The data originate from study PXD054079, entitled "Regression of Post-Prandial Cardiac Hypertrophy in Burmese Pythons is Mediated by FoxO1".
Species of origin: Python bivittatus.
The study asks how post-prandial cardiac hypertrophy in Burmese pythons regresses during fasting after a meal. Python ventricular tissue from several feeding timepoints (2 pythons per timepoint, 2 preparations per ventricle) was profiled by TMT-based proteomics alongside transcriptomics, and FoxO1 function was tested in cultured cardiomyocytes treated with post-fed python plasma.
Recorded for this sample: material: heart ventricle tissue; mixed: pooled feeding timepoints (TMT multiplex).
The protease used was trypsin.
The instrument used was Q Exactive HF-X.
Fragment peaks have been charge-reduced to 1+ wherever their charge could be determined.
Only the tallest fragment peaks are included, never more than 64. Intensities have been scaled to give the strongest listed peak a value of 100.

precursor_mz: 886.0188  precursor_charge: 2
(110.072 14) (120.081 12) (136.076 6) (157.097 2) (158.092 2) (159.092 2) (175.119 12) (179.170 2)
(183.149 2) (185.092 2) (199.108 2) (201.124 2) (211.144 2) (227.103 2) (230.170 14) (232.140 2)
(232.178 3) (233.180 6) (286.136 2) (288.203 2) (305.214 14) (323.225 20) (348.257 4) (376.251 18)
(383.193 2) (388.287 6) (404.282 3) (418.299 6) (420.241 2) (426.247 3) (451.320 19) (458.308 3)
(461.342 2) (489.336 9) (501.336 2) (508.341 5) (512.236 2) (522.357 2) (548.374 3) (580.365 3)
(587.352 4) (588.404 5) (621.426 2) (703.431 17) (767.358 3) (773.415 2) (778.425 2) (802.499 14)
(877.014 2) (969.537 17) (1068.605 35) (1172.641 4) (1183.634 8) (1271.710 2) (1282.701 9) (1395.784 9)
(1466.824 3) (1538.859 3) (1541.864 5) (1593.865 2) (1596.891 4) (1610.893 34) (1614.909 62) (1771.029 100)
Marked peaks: 1771.029 is p, 1068.605 is y(10), 376.251 is b(1), 703.431 is b(4), 969.537 is y(9), 305.214 is cleaved tag, 802.499 is b(5), 175.119 is y(1), 1282.701 is y(12), 489.336 is b(2), 1395.784 is y(13), 1183.634 is y(11), 588.404 is b(3), 587.352 is y(5), 348.257 is a(1), 458.308 is y(4), 512.236 is int. PVGEE, 383.193 is int. PVGE, 773.415 is y(7), 232.140 is y(2), 158.092 is y(1)-NH3, 461.342 is a(2), 877.014 is p-H2O++
Proposed peptide: [TMTpro]-AIVDVPVGEELLGR (confidence 99%)
Chemical formula: C73[13C]7H136N18[15N]2O24 | Theoretical neutral mass: 1770.0212 Da | Precursor error: +1.0 ppm | Bond coverage: 10 of 13 | From protein: ATP synthase subunit alpha (ATP5F1A, A0A9F2WLS9) | Protein positions: 136-149 | Cleavage: one end was not made by the enzyme | Order not shown by the fragments: P6-V7, G8-E9